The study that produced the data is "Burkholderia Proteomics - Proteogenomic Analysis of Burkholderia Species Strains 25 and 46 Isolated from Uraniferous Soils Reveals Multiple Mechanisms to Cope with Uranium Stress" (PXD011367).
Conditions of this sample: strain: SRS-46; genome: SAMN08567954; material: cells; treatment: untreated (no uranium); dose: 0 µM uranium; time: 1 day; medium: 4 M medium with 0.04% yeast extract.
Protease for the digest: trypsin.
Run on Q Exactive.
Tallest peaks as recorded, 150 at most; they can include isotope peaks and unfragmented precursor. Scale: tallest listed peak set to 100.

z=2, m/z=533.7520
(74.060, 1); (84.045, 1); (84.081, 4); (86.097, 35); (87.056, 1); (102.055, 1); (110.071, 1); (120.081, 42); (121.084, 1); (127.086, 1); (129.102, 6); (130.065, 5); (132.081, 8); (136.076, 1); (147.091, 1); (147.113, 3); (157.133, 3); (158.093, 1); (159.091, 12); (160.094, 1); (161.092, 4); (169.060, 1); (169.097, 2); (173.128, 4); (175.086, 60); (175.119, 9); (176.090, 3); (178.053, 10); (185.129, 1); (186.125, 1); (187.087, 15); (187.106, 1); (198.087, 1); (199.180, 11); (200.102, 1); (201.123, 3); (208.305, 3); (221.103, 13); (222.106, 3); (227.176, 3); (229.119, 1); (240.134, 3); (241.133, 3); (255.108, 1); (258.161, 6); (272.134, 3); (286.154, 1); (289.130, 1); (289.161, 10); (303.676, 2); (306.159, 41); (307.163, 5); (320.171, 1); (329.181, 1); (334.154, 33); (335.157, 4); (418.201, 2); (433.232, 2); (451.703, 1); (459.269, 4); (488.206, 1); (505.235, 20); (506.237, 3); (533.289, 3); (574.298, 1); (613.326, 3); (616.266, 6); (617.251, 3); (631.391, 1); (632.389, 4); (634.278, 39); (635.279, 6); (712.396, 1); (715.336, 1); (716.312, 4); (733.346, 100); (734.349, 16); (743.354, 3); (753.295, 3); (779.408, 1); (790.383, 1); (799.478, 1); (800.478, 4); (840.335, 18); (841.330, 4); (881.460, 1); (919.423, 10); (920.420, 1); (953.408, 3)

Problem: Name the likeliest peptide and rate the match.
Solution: FWVESENR (very strong)

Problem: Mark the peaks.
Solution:
mz,ion
84.05,Imm-E-H2O
87.06,Imm-N
102.06,Imm-E
120.08,Imm-F
121.08,Imm-F M+1
158.09,y1-NH3
159.09,Imm-W
160.09,Imm-W M+1
175.12,y1
201.12,internal VE-CO
229.12,internal VE
258.16,internal WV-CO
272.13,y2-NH3
286.15,internal WV
289.16,y2
306.16,a2
307.16,a2 M+1
334.15,b2
335.16,b2 M+1
418.20,y3
451.70,y7-NH3²⁺
488.21,y4-NH3
505.24,y4
506.24,y4 M+1
616.27,y5-H2O
617.25,y5-NH3
634.28,y5
635.28,y5 M+1
715.34,y6-H2O
733.35,y6
734.35,y6 M+1
919.42,y7
920.42,y7 M+1

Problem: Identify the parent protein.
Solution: Large ribosomal subunit protein bL28 (rpmB, A0AA88Z558, Burkholderia cepacia), residues 38 to 45 (not unique: other genes encoding it, 1).

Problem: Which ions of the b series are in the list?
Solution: b2.

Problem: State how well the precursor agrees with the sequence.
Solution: The theoretical m/z is 533.7513, which gives an error of +1.4 ppm.